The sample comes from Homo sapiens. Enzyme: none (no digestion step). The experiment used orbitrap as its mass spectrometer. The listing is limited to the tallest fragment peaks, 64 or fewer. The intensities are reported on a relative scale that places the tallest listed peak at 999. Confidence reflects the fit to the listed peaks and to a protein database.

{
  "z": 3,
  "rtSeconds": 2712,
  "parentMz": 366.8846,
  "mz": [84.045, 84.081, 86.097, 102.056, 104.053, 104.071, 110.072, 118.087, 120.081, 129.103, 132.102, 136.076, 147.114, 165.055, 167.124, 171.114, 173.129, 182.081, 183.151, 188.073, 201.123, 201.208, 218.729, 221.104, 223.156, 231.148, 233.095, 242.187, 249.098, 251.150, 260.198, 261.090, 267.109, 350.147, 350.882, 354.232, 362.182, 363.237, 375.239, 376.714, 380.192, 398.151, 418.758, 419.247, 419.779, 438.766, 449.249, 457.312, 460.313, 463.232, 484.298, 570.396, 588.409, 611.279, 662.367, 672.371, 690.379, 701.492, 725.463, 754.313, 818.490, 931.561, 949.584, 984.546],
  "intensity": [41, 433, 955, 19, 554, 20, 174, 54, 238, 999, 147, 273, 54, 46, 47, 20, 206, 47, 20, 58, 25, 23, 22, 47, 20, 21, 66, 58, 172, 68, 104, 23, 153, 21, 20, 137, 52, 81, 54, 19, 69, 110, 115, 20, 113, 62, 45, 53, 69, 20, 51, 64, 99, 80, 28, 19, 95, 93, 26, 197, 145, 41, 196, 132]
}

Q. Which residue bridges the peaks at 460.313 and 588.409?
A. The gap comes to 128.096. The residue that fits is lysine (K), residue mass 128.095.

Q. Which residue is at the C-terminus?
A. L/I (leucine or isoleucine).

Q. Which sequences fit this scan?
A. MEHLKSLKI (near certain)

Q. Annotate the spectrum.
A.
immonium L/I: 86.10
immonium M: 104.05
immonium K-17: 84.08
y8-18: 949.58
immonium H: 110.07
y1: 132.10
y7^2: 419.78
b3: 398.15
y2: 260.20
y5: 588.41
y6: 701.49
internal EHL: 380.19
y4: 460.31
a2: 233.10
y5-18: 570.40
y2-18: 242.19
internal KSLK: 457.31
internal EHL-18: 362.18
y8^2: 484.30
immonium E-18: 84.05
b2: 261.09
immonium E: 102.06

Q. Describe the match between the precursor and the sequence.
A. The mass error is +4.8 ppm, as the calculated m/z is 366.8828.